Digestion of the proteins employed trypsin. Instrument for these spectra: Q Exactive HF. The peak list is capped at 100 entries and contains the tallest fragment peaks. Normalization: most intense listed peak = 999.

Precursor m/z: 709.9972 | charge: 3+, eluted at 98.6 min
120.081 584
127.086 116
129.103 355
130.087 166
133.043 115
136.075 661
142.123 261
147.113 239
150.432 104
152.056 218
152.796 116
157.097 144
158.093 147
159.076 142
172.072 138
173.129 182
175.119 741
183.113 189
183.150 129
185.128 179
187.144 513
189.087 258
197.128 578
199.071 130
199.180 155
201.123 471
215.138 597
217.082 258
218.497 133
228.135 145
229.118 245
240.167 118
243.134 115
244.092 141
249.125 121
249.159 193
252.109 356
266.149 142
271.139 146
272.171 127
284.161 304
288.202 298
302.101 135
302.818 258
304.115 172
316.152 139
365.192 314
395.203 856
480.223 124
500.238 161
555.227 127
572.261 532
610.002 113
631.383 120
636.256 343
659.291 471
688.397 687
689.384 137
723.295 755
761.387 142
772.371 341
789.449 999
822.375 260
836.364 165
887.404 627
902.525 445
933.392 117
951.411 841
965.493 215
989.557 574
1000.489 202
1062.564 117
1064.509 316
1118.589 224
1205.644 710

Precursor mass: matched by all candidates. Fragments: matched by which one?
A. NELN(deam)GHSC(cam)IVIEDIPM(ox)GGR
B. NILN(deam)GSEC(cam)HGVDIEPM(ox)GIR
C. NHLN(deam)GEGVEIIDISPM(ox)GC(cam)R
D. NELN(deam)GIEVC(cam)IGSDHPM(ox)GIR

C.

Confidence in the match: 95%
Identified fragments: 175.119 is y1, 636.256 is y5, 836.364 is y7, 252.109 is b2, 365.192 is b3, 480.223 is b4, 723.295 is b7, 822.375 is b8, 951.411 is b9, 1064.509 is b10, 158.093 is y1-NH3, 572.261 is y5-CH4SO, 659.291 is y6-CH4SO, 772.371 is y7-CH4SO, 887.404 is y8-CH4SO, 1000.489 is y9-CH4SO, 933.392 is b9-H2O, 244.092 is internal-GEG, 316.152 is internal-DIS, 133.043 is immonium C(cam)